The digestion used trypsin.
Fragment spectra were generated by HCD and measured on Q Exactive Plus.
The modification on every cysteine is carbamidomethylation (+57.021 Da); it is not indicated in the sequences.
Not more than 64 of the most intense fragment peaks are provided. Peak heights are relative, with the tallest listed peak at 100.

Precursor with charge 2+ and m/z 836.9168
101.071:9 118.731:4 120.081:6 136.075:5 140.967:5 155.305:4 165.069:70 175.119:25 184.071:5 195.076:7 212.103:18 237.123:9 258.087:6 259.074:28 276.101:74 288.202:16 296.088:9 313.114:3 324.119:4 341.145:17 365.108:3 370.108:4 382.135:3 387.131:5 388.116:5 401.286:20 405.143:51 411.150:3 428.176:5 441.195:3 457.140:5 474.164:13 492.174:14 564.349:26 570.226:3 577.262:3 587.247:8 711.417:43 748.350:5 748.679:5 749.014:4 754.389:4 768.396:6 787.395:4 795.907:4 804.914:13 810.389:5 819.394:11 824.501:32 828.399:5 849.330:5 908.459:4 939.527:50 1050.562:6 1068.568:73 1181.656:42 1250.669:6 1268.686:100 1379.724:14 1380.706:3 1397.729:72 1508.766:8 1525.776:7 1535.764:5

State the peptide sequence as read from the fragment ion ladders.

Given a precursor m/z of 836.9168 and a charge of 2+, the neutral mass equals 1671.819 Da.

y ions: C-terminus first, starting mass water plus a proton (19.018):
y1 175.119: +156.101 = R
y2 288.202: +113.083 = L/I
y3 401.286: +113.084 = L/I
y4 564.349: +163.063 = Y
y5 711.417: +147.068 = F
y6 824.501: +113.084 = L/I
y7 939.527: +115.026 = D
y8 1068.568: +129.041 = E
y9 1181.656: +113.088 = L/I
y10 1268.686: +87.030 = S
y11 1397.729: +129.043 = E
y12 1525.776: +128.047 = Q
Remaining mass between the last y ion and MH+: 147.05 = M(+15.99)

For the b series, read from the N-terminus and start from a proton (1.007):
b2 276.101: +275.094 = a mass that would fit M(+15.99) + Q
b3 405.143: +129.042 = E
b4 492.174: +87.031 = S
b 849.330: +357.156 = an open gap

With a calculated mass of 1671.818 Da, M(ox)QESLEDIFYLLR is the matched peptide. The ladders do not distinguish L from I.

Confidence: 99%
Ions assigned: 101.071 is immonium Q; 120.081 is immonium F; 136.075 is immonium Y; 175.119 is y1; 212.103 is b2-CH4SO; 258.087 is b2-H2O; 259.074 is b2-NH3; 276.101 is b2; 288.202 is y2; 341.145 is b3-CH4SO; 387.131 is b3-H2O; 388.116 is b3-NH3; 401.286 is y3; 405.143 is b3; 428.176 is b4-CH4SO; 474.164 is b4-H2O; 492.174 is b4; 564.349 is y4; 587.247 is b5-H2O; 711.417 is y5; 754.389 is y12-H2O 2+; 804.914 is prec-CH4SO 2+; 824.501 is y6; 828.399 is prec-NH3 2+; 849.330 is b7; 939.527 is y7; 1050.562 is y8-H2O; 1068.568 is y8; 1181.656 is y9; 1250.669 is y10-H2O; 1268.686 is y10; 1379.724 is y11-H2O; 1380.706 is y11-NH3; 1397.729 is y11; 1508.766 is y12-NH3; 1525.776 is y12